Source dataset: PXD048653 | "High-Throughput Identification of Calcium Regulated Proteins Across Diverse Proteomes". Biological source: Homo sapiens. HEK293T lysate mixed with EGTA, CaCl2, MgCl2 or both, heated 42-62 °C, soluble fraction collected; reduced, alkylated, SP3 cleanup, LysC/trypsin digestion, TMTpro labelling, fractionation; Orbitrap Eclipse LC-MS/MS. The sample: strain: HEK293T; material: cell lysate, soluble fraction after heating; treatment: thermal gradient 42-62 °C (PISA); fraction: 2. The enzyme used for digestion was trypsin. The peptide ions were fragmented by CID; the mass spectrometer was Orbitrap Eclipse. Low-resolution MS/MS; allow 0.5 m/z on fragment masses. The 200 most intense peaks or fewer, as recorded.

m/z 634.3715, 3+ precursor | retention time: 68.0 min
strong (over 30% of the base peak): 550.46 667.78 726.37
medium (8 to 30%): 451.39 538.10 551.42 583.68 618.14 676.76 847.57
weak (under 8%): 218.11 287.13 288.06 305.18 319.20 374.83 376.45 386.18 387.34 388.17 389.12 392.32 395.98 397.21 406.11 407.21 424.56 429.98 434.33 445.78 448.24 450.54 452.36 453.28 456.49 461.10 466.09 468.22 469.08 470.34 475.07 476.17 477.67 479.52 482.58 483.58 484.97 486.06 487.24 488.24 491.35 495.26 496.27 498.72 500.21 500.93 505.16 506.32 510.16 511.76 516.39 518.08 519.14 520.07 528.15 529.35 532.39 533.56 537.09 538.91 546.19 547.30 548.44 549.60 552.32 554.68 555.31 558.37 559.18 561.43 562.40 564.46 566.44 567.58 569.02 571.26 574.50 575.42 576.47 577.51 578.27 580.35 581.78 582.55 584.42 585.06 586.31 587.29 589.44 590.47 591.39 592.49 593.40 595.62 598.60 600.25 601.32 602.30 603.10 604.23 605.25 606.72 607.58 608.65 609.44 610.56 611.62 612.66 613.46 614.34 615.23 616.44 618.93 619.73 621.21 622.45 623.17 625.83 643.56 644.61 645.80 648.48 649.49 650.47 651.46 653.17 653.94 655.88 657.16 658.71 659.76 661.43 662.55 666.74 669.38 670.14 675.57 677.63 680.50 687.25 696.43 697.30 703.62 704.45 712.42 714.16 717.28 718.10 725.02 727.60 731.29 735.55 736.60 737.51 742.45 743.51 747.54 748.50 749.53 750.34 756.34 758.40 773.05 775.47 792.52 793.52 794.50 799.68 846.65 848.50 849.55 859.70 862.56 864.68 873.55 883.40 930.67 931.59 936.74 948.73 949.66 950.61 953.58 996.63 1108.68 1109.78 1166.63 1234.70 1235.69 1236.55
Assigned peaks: 667.78 -> b11-18^2, 550.46 -> y2, 726.37 -> b12^2, 551.42 -> y2 iso1, 451.39 -> y1, 618.14 -> y9-18^2 or b10-18^2, 676.76 -> b11^2, 583.68 -> b9^2, 847.57 -> b6, 452.36 -> y1 iso1, 475.07 -> b7^2, 748.50 -> b5, 749.53 -> b5 iso1, 424.56 -> b6^2, 948.73 -> b7, 528.15 -> y7^2, 466.09 -> b7-18^2
Candidate: [TMTpro]-SSLGVVTC[Carbamidomethyl]GSVVK[TMTpro], probability 99%
PTMs: a TMTpro tag on the N-terminus, carbamidomethylation on C8 and a TMTpro tag on K13; Chemical formula: C70[13C]14H147N17[15N]4O25S; Theoretical neutral mass: 1900.0949 Da; Share of listed intensity explained: 72%; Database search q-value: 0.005; From protein: Stromal cell-derived factor 2 (SDF2, Q99470); Residues: 19-31; Protein's organism: Homo sapiens; Cleavage: one end was not made by the enzyme